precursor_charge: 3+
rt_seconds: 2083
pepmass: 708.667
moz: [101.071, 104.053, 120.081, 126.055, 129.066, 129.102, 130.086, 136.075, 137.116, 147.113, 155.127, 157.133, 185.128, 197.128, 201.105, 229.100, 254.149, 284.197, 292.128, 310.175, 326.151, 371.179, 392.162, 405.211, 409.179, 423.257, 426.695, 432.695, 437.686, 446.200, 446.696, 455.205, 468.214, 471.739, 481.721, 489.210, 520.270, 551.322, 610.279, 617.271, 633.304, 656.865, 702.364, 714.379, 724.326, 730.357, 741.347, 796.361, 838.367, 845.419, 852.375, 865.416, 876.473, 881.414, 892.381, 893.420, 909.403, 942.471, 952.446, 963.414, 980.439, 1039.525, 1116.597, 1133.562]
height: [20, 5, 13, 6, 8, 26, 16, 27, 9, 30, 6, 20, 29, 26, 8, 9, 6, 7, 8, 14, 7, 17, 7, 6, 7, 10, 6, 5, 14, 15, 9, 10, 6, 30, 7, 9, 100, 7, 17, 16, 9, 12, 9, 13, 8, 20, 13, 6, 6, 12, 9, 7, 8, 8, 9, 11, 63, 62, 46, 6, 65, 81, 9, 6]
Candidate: (cam)-ATQMPEGGQGAPPMYQLYK
Match probability: 70%
Not ruled out: ATQM(cam)PEGGQGAPPMYQLYK, 10%
The peaks do not settle the modification site.
From protein: DNA-dependent protein kinase catalytic subunit (PRKDC, P78527) | Protein positions: 945-963
Assigned peaks, taking the likeliest candidate: 520.270 y8++, 1039.525 y8+, 942.471 y7+, 147.113 y1+, 471.739 y7++, 136.075 imm. Y, 129.102 y1-H2O+, 101.071 a1+, 730.357 PPMYQL internal, 130.086 y1-NH3+, 617.271 PPMYQ internal, 310.175 y2+, 714.379 y5+, 845.419 y6+, 423.257 y3+, 489.210 b4+, 633.304 PMYQL internal, 229.100 MP internal, 292.128 YQ internal, 201.105 MP-CO internal, 129.066 b1+, 392.162 PMY internal, 551.322 y4+, 326.151 PPM internal, 405.211 YQL internal, 104.053 imm. M

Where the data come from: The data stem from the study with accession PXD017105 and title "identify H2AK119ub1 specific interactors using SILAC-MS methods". The sample analysed here came from Homo sapiens. Recorded for this sample: strain: HEK293T; material: nuclear extract pull-down; extract: mononucleosome pull-down, in-gel digest; bait: H2AK119ub1 mononucleosome and unmodified H2A mononucleosome mixed. Enzyme used for proteolysis: trypsin. The instrument in this experiment was Q Exactive; ions were fragmented by HCD.